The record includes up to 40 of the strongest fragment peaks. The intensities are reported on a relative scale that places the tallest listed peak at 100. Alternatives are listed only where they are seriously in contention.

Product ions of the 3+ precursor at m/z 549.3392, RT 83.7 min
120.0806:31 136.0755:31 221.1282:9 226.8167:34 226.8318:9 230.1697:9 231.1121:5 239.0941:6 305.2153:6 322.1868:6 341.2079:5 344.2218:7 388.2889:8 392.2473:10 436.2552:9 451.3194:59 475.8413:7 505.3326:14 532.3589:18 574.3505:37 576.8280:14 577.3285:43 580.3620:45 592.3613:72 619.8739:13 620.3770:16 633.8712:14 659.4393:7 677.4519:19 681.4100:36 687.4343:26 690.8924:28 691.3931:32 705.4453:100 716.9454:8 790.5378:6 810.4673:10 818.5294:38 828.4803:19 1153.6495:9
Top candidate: (tmtpro)-SISLIFTEK(tmtpro)
ID confidence: high
PTMs: a TMTpro tag on the N-terminus and a TMTpro tag on K9
Molecular formula: C64[13C]14H130N12[15N]4O21
Precursor mass error: +0.6 ppm
Explained intensity: 61%
Cleavages seen: 8 of 8
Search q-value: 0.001
Protein match: Transcription-repair-coupling factor (mfd, Q6MGN1)
Protein positions: 1114-1122
Taxon: Bdellovibrio bacteriovorus
Neutral mass: 1644.996 Da
Labelled peaks:
mz,ion
451.3194,y1
580.3620,y2
681.4100,y3
341.2079,y3++
828.4803,y4
392.2473,b1
505.3326,b2
592.3613,b3
705.4453,b4
818.5294,b5
810.4673,y4-H2O
574.3505,b3-H2O
687.4343,b4-H2O
677.4519,a4
790.5378,a5
120.0806,imm F
305.2153,cleaved tag

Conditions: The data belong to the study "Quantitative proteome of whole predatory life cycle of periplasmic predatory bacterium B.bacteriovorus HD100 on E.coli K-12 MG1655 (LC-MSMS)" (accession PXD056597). The specimen is from Bdellovibrio bacteriovorus HD100. Sample conditions: strain: HD100 and K-12 MG1655; material: cell pellet; genotype: wild type; medium: Ca/HEPES buffer. The digest was prepared with trypsin. Acquisition was done on Orbitrap Fusion Lumos.